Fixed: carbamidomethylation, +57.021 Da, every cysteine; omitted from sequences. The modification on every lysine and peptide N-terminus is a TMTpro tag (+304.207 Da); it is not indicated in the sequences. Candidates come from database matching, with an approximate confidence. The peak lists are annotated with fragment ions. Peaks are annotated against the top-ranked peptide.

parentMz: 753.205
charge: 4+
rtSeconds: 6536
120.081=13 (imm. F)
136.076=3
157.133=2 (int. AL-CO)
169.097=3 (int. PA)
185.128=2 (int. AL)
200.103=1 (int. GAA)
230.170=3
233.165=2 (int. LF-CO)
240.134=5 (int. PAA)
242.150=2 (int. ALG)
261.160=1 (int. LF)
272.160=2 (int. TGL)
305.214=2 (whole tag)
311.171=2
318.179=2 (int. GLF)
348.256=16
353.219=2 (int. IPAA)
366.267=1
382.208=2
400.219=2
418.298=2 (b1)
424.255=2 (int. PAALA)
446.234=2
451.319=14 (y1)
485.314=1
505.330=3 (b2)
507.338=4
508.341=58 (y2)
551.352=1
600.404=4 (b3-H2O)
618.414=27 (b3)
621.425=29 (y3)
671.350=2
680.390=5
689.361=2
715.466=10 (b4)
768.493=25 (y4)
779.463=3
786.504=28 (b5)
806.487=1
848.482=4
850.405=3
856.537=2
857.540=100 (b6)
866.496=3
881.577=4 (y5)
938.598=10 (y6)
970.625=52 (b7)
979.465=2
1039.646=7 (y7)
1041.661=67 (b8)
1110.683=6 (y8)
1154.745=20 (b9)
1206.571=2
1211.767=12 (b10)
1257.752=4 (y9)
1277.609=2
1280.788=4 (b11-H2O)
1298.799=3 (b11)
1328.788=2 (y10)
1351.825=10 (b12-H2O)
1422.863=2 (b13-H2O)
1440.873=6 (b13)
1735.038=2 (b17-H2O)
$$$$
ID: LSIPAALALGSAALGAAFATGLFLGK 99%
PTMs: only the fixed ones; Calculated monoisotopic mass: 3008.7924 Da; Bond coverage: 22 of 25; Measured neutral mass: 3008.791 Da

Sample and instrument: Source organism: Rattus norvegicus. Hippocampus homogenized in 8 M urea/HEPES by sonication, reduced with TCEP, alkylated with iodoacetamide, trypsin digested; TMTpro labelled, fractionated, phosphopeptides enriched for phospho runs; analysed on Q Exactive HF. Recorded for this sample: material: hippocampus; time: young adult (8 weeks old at start); tmt mix: ethanol gavage and water gavage rats; fraction: 24. Protein cleavage by trypsin. The instrument in this experiment was Q Exactive HF.